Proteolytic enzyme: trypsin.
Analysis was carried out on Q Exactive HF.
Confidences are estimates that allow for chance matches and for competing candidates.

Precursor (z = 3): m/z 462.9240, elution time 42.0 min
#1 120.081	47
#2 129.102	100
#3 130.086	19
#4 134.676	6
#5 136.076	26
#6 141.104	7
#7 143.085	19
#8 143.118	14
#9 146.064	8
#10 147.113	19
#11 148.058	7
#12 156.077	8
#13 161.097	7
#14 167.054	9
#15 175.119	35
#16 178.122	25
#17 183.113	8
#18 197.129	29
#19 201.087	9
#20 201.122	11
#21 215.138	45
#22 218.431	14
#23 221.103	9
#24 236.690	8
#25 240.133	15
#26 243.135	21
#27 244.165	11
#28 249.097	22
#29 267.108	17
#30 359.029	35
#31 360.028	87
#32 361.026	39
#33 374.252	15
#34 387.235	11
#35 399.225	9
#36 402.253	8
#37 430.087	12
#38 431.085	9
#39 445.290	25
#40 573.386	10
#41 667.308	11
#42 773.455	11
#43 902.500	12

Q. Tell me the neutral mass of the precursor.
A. It is 1385.750 Da, since (m/z − 1.00728) × 3 gives that value.

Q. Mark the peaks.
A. 175.119 [y1]; 215.138 [a2]; 243.135 [b2]; 374.252 [y3]; 387.235 [y7++]; 445.290 [y4]; 573.386 [y5]; 773.455 [y7]; 902.500 [y8]

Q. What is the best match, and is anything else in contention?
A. ELLEEAEKAAKR
Confidence: firm, 99%

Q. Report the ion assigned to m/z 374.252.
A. What appears at m/z 374.252 is y3, namely the last 3 residues (AKR), charge 1+.